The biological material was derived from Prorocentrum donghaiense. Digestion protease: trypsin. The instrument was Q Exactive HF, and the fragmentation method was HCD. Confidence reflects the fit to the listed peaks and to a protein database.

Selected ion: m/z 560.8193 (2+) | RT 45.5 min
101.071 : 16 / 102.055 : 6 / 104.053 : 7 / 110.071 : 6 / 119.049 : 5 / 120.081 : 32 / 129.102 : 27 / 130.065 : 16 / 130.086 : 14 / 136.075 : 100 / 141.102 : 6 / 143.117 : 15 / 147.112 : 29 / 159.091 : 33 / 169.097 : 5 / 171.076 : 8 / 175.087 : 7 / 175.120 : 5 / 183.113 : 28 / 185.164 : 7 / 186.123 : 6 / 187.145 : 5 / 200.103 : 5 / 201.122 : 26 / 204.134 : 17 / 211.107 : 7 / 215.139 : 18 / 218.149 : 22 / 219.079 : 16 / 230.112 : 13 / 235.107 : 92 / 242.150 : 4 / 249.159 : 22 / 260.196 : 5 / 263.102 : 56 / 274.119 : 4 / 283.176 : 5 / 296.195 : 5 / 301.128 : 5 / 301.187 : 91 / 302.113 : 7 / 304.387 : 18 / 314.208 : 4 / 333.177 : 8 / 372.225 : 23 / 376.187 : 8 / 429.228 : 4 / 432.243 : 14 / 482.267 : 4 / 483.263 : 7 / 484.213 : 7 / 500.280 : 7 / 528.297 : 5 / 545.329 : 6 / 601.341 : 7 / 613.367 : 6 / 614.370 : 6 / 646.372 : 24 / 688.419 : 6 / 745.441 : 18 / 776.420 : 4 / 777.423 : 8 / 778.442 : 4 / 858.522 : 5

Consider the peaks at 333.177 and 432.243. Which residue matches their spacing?
With a residue mass of 99.068, valine (V) matches the gap of 99.066.

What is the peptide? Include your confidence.
DFLVTIVDAK - high, 90%

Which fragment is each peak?
147.112,y1
218.149,y2
333.177,y3
432.243,y4
545.329,y5
646.372,y6
745.441,y7
858.522,y8
263.102,b2
376.187,b3
129.102,y1-H2O
130.086,y1-NH3
201.122,y2-NH3
528.297,y5-NH3
235.107,a2
296.195,int(LVT-H2O)
314.208,int(LVT)
120.081,Imm-F

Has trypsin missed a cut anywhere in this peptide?
No missed cleavages.

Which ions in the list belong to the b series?
b2 and b3.